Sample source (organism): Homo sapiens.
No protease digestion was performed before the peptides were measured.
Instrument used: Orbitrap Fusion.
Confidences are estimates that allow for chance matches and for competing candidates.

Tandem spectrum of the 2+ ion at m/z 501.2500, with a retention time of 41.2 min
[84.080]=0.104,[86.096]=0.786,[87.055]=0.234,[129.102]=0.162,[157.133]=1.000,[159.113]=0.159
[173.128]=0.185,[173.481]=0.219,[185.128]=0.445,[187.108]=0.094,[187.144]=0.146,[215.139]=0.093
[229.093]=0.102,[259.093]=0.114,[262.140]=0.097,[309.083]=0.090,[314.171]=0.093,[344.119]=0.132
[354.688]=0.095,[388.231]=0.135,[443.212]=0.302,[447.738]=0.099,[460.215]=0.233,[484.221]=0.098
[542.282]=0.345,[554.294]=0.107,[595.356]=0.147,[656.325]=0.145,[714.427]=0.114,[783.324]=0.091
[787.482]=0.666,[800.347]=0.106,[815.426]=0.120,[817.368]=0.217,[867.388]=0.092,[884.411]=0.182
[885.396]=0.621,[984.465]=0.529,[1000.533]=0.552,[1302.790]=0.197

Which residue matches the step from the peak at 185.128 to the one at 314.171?
The step is 129.043; glutamate (E) has residue mass 129.043 and matches it.

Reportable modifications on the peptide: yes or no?
Negative.

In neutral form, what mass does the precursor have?
The calculation (m/z − 1.00728) × 2 returns 1000.485 Da.

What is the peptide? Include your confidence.
AIEEVNNNV (prob. 0.99)

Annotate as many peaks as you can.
{"460.215": "y4", "817.368": "y7", "185.128": "b2", "314.171": "b3", "443.212": "b4", "542.282": "b5", "656.325": "b6", "884.411": "b8", "800.347": "y7-NH3", "867.388": "b8-NH3", "157.133": "a2", "229.093": "internal NN", "259.093": "internal EE", "86.096": "L/I immonium", "87.055": "N immonium"}